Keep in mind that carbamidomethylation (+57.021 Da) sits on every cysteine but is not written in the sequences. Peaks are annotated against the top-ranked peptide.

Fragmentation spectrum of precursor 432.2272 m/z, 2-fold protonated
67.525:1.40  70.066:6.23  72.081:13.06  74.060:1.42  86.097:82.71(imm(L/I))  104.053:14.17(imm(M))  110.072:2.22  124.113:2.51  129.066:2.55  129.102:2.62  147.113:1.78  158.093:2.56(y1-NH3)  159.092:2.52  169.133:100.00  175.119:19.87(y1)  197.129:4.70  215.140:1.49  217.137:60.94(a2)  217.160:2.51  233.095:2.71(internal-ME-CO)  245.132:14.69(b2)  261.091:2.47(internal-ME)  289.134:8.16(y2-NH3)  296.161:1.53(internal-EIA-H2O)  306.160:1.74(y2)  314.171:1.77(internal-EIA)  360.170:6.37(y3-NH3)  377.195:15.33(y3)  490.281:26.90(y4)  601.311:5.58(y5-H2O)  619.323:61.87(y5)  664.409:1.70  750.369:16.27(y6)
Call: LMEIAMR
Chance of being right: 99%
Mass error: -0.7 ppm
Share of listed intensity explained: 70%
Bonds covered: 6 of 6
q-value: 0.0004
Source protein: Pyruvate dehydrogenase [ubiquinone] (poxB, A0A4Y4B5I4)
Observed mass: 862.440 Da

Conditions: The sample was sourced from Microbacterium sp. The sample: strain: HG3. For digestion, trypsin was used. Acquisition instrument: Q Exactive HF.